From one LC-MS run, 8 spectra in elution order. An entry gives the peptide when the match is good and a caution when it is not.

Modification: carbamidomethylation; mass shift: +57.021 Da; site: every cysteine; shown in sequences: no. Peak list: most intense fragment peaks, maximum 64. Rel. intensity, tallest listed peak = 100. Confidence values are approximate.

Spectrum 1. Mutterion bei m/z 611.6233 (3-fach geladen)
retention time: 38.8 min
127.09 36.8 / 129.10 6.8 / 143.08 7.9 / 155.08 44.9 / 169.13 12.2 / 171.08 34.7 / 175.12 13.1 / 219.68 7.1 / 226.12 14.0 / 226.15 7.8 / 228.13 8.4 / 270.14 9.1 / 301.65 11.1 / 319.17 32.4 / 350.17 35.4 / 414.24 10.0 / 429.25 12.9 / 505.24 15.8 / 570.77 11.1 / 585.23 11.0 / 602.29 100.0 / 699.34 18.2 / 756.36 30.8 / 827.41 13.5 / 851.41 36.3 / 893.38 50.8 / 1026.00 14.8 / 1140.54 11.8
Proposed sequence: GPP(+15.99)GPM(+15.99)GPP(+15.99)GLAGPPGESGR (confidence 0.15) / GP(+15.99)P(+15.99)GPMGPP(+15.99)GLAGPPGESGR (confidence 0.15) / GPP(+15.99)GPMGP(+15.99)P(+15.99)GLAGPPGESGR (confidence 0.10) / GPP(+15.99)GP(+15.99)MGPP(+15.99)GLAGPPGESGR (confidence 0.10) / anything else (confidence 0.50)
The peaks do not settle the modification site.
What each peak is for the first candidate:
175.12 → y1
319.17 → y3
505.24 → y5
602.29 → y6
301.65 → y6++
699.34 → y7
350.17 → y7++
756.36 → y8
155.08 → b2
893.38 → b10
127.09 → a2
143.08 → P(+15.99)G-CO internal
171.08 → P(+15.99)G internal
226.12 → AGP internal

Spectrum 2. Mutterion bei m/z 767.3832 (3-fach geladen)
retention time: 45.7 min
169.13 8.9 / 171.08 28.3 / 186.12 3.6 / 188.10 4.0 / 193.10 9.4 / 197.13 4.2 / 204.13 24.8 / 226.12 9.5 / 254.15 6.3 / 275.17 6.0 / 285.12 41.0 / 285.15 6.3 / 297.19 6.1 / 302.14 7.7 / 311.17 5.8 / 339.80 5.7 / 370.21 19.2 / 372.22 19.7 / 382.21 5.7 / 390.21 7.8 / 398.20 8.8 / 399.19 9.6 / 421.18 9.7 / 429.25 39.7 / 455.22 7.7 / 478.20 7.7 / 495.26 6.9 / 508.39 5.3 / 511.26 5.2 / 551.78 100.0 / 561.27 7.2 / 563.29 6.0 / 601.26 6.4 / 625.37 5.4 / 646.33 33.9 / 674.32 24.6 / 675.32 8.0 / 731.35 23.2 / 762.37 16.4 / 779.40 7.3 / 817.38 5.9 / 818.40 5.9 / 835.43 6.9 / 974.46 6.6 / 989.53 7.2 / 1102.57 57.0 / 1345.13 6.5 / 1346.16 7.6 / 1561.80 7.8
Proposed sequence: GYP(+15.99)GNIGPVGAAGAP(+15.99)GP(+15.99)HGPVGPAGK (confidence 0.25) / GYP(+15.99)GNIGPVGAAGAP(+15.99)GPHGP(+15.99)VGPAGK (confidence 0.10) / GYP(+15.99)GNIGPVGAAGAP(+15.99)GPH(+15.99)GPVGPAGK (confidence 0.05) / anything else (confidence 0.60)
The peaks do not settle the modification site.
What each peak is for the first candidate:
204.13 → y2
275.17 → y3
372.22 → y4
429.25 → y5
625.37 → y7
989.53 → y11
495.26 → y11++
1102.57 → y12
551.78 → y12++
675.32 → b7
186.12 → y2-H2O
601.26 → b6-NH3
193.10 → a2
169.13 → PV-CO internal
171.08 → P(+15.99)G internal
197.13 → PV internal
226.12 → GPA internal
254.15 → GPV internal
285.12 → P(+15.99)GN internal
382.21 → NIGP internal
398.20 → P(+15.99)GNI internal
421.18 → P(+15.99)GP(+15.99)H internal
455.22 → P(+15.99)GNIG internal
478.20 → P(+15.99)GP(+15.99)HG internal
561.27 → P(+15.99)HGPVG internal

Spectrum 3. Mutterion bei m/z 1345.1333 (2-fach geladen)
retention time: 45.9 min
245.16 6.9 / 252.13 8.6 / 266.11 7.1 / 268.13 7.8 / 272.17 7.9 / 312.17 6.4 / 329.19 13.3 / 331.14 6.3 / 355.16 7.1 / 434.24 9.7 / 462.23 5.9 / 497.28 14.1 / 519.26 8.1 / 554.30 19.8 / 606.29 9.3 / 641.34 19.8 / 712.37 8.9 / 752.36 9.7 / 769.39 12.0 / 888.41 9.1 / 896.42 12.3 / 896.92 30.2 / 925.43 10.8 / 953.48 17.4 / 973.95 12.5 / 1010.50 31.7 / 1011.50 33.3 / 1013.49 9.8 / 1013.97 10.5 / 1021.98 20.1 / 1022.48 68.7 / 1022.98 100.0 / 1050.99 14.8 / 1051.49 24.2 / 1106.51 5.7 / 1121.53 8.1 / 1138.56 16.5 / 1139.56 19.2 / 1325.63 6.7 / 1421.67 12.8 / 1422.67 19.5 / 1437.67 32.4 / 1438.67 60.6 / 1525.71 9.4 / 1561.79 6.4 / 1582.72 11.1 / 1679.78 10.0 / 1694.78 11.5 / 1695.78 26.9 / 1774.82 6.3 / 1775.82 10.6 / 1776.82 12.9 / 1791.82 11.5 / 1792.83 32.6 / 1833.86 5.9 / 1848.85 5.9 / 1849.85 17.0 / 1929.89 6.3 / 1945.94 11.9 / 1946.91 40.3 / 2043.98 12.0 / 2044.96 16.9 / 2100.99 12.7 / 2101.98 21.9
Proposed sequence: GFSGLQGPPGPP(+15.99)GSP(+15.99)GEQGPSGASGPAGPR (confidence 0.70) / anything else (confidence 0.30)
What each peak is:
272.17 → y2
329.19 → y3
497.28 → y5
554.30 → y6
641.34 → y7
712.37 → y8
769.39 → y9
953.48 → y11
1010.50 → y12
1138.56 → y13
1437.67 → y16
1694.78 → y19
1791.82 → y20
896.42 → y20++
1848.85 → y21
1021.98 → y23++
462.23 → b5
1422.67 → b16
1679.78 → b18
312.17 → y3-NH3
1121.53 → y13-NH3
331.14 → b4-H2O
434.24 → a5
252.13 → GPP internal
268.13 → GPP(+15.99) internal
355.16 → PP(+15.99)GS internal
519.26 → PPGPP(+15.99)G internal
1011.50 → y12 iso1
1139.56 → y13 iso1

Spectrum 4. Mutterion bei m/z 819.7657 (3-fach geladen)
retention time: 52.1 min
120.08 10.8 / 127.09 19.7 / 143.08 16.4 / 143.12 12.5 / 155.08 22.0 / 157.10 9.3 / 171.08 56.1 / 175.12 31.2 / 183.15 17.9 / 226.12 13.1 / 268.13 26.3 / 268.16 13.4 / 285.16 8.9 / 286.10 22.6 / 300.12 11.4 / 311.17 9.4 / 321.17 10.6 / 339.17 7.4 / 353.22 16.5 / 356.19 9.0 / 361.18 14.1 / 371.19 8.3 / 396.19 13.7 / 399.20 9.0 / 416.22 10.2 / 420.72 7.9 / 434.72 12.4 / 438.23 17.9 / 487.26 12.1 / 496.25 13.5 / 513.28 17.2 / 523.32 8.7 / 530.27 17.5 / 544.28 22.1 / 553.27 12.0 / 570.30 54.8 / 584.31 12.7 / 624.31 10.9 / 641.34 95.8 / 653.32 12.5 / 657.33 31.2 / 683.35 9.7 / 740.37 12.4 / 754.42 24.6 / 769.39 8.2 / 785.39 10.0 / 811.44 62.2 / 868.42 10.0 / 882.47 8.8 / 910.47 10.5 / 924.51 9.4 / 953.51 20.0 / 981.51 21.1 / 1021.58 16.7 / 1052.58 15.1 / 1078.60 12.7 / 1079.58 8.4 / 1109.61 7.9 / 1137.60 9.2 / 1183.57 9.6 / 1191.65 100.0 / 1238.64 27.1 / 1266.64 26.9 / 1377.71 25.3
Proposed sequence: GERGLP(+15.99)GVAGAVGEP(+15.99)GPLGIAGPP(+15.99)GAR (confidence 0.75) / anything else (confidence 0.25)
What each peak is:
175.12 → y1
570.30 → y6
641.34 → y7
321.17 → y7++
754.42 → y8
811.44 → y9
924.51 → y10
1021.58 → y11
1078.60 → y12
1191.65 → y13
1377.71 → y15
513.28 → b5
683.35 → b7
910.47 → b10
981.51 → b11
1137.60 → b13
1266.64 → b14
399.20 → y4-NH3
553.27 → y6-NH3
624.31 → y7-NH3
496.25 → b5-NH3
953.51 → a11
1109.61 → a13
1238.64 → a14
127.09 → GP-CO internal
143.08 → P(+15.99)G-CO internal
155.08 → GP internal
157.10 → GV internal
171.08 → P(+15.99)G internal
226.12 → AGP internal
268.13 → P(+15.99)GP internal
268.16 → GPL internal
285.16 → GVAG internal
300.12 → GEP(+15.99) internal
339.17 → AGPP(+15.99) internal
438.23 → P(+15.99)GPLG internal

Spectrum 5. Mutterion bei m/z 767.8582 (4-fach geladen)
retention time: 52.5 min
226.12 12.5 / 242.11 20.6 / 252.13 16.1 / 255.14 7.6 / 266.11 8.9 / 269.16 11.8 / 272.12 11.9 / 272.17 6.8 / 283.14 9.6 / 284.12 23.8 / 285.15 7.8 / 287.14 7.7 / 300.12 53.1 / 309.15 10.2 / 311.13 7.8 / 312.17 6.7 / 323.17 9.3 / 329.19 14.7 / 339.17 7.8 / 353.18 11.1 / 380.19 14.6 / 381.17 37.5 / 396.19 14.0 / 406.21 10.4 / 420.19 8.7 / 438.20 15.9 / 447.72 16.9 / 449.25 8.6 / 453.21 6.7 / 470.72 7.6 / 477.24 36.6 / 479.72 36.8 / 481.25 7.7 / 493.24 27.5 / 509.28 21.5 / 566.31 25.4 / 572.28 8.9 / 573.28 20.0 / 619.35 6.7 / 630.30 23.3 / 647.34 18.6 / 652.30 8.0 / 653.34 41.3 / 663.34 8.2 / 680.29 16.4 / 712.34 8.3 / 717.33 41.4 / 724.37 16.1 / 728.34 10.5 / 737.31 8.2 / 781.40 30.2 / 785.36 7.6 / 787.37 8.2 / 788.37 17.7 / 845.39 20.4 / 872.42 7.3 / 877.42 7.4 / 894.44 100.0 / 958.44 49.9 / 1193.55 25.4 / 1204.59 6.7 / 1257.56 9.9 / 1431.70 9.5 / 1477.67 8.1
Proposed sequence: GLP(+15.99)GPPGAPGPQGFQGPPGEP(+15.99)GEP(+15.99)GASGP(+15.99)MGPR (confidence 0.15) / GLP(+15.99)GPPGAPGPQGFQGPPGEP(+15.99)GEP(+15.99)GASGPM(+15.99)GPR (confidence 0.15) / anything else (confidence 0.70)
The peaks do not settle the modification site.
What each peak is for the first candidate:
272.17 → y2
329.19 → y3
573.28 → y5
287.14 → y5++
630.30 → y6
717.33 → y7
788.37 → y8
845.39 → y9
958.44 → y10
479.72 → y10++
1257.56 → y13
663.34 → b8
1431.70 → b16
255.14 → y2-NH3
312.17 → y3-NH3
470.72 → y10-H2O++
323.17 → b4-H2O
226.12 → PGA internal
242.11 → P(+15.99)GA internal
252.13 → GPP internal
266.11 → PGE-H2O internal
283.14 → GPQ internal
284.12 → PGE internal
300.12 → GEP(+15.99) internal
309.15 → GPPG internal
380.19 → PGPQ internal
381.17 → PPGE internal
477.24 → PPGAPG internal
493.24 → P(+15.99)GPPGA internal

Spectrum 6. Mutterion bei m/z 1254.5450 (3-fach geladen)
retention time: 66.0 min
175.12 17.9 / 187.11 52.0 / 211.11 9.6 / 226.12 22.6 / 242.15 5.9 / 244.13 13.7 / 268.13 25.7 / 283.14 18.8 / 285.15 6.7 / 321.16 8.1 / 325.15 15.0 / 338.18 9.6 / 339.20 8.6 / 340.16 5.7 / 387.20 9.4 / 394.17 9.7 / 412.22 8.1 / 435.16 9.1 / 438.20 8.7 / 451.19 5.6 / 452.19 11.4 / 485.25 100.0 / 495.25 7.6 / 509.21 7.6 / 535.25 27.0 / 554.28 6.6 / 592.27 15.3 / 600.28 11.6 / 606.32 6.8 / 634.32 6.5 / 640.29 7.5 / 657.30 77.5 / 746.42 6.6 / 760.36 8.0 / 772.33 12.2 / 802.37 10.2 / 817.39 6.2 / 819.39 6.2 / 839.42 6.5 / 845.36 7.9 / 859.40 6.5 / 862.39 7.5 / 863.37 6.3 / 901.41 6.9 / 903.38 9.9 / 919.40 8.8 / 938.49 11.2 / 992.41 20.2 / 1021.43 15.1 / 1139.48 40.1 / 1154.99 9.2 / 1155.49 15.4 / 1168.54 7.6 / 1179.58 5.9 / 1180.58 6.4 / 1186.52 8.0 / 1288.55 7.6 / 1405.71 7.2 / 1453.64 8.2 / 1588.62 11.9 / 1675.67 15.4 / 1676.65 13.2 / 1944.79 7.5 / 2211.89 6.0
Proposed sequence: GPQGHQGP(+15.99)AGP(+15.99)P(+15.99)GPP(+15.99)GPP(+15.99)GPP(+15.99)GVSGGGYDFGYDGDFYR (confidence 0.15) / GPQGH(+15.99)QGP(+15.99)AGPP(+15.99)GP(+15.99)PGPP(+15.99)GPP(+15.99)GVSGGGYDFGYDGDFYR (confidence 0.10) / GP(+15.99)QGHQGP(+15.99)AGPP(+15.99)GP(+15.99)PGPP(+15.99)GPP(+15.99)GVSGGGYDFGYDGDFYR (confidence 0.10) / anything else (confidence 0.65)
The peaks do not settle the modification site.
What each peak is for the first candidate:
175.12 → y1
338.18 → y2
485.25 → y3
600.28 → y4
657.30 → y5
772.33 → y6
992.41 → y8
1139.48 → y9
1588.62 → y14
1675.67 → y15
1944.79 → y18
1021.43 → y19++
1154.99 → y22++
1288.55 → y25++
283.14 → b3
340.16 → b4
1186.52 → b13
1453.64 → b16
321.16 → y2-NH3
187.11 → VS internal
211.11 → PP(+15.99) internal
226.12 → PQ internal
244.13 → GVS internal
268.13 → P(+15.99)GP internal
325.15 → GPP(+15.99)G internal
438.20 → P(+15.99)GPP(+15.99)G internal
535.25 → P(+15.99)GPP(+15.99)GP internal
1155.49 → y22++ iso1

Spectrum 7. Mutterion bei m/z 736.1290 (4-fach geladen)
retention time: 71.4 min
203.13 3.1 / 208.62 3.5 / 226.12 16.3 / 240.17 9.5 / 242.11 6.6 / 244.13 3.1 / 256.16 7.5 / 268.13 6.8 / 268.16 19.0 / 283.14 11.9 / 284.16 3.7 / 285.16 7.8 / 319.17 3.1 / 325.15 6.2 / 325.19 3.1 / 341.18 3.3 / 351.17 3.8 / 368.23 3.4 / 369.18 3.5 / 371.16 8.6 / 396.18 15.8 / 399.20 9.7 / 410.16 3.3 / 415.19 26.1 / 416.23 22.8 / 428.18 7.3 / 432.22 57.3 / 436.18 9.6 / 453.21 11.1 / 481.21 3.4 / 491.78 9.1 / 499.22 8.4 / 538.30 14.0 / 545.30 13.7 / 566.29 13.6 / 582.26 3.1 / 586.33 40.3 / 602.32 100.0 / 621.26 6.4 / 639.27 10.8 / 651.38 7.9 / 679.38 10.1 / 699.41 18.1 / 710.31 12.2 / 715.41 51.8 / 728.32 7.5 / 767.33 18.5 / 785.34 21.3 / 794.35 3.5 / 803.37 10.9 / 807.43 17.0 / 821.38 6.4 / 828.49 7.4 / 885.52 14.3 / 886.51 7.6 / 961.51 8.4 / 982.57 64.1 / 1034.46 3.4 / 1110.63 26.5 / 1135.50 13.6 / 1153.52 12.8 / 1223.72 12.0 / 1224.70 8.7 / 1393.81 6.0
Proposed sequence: GPSGEAGTAGPP(+15.99)GTP(+15.99)GPQGLLGAPGILGLP(+15.99)GSR (confidence 0.65) / anything else (confidence 0.35)
What each peak is:
319.17 → y3
432.22 → y4
545.30 → y5
602.32 → y6
715.41 → y7
828.49 → y8
885.52 → y9
982.57 → y10
491.78 → y10++
1110.63 → y12
1223.72 → y13
1393.81 → y15
242.11 → b3
428.18 → b5
499.22 → b6
728.32 → b9
785.34 → b10
1153.52 → b14
415.19 → y4-NH3
410.16 → b5-H2O
481.21 → b6-H2O
639.27 → b8-H2O
710.31 → b9-H2O
767.33 → b10-H2O
1034.46 → b13-H2O
1135.50 → b14-H2O
226.12 → PQ internal
268.13 → GPP(+15.99) internal
268.16 → PGI internal
283.14 → GPQ internal
284.16 → GLP(+15.99) internal
325.15 → GPP(+15.99)G internal
341.18 → GLP(+15.99)G internal
369.18 → PP(+15.99)GT internal
371.16 → PSGE internal
396.18 → P(+15.99)GPQ internal
453.21 → P(+15.99)GPQG internal
566.29 → P(+15.99)GPQGL internal

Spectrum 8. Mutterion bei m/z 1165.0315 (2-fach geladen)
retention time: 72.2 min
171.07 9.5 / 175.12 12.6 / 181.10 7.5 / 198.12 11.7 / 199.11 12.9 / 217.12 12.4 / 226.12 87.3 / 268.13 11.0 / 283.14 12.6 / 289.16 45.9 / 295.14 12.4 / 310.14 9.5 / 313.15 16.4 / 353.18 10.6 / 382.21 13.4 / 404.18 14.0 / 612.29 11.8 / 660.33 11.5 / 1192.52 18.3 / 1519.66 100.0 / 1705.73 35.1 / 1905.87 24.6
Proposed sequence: PTPQSLGEPTECWWEEINR (confidence 0.90)
Molecular formula: C102H149N27O34S | Share of listed intensity explained: 79% | Bond coverage: 8 of 18 | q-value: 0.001
What each peak is:
175.12 → y1
289.16 → y2
660.33 → y5
1192.52 → y8
1519.66 → y11
1705.73 → y13
1905.87 → y15
199.11 → b2
181.10 → b2-H2O
198.12 → PQ-CO internal
226.12 → PQ internal
295.14 → PQS-H2O internal
313.15 → PQS internal

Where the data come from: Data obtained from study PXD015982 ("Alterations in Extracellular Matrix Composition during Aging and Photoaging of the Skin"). Organism: Homo sapiens. The sample: material: skin, forearm (sun-exposed); extract: insoluble ECM fraction (CNBr digest). The proteins had been digested by trypsin. Instrument of acquisition: LTQ Orbitrap Velos.